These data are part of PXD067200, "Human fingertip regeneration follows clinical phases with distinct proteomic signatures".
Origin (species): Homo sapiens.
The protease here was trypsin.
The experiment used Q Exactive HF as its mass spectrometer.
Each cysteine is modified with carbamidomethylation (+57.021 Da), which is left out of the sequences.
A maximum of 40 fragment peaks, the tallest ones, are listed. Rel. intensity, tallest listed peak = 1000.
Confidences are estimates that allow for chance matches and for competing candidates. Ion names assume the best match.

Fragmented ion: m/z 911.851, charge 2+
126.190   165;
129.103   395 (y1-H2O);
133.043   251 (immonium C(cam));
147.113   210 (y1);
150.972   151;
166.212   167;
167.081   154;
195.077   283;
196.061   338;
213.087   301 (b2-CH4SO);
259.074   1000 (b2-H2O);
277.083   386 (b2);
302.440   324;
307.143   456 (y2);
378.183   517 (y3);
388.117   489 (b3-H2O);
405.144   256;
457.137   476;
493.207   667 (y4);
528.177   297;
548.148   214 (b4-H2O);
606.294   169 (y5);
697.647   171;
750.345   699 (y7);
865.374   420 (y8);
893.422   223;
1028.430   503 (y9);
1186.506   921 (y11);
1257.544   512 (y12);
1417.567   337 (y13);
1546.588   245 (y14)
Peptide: EM[+15.9949]ECAGTYDGSIDACK
Confidence in the match: high
Other candidates: nothing close
Molecular formula: C71H111N19O31S3 | Bond coverage: 12 of 15 | From protein: Complement factor I (CFI, P05156) | Species: Homo sapiens | Order not fixed by the main ion series: E1-M2, G6-T7, G10-S11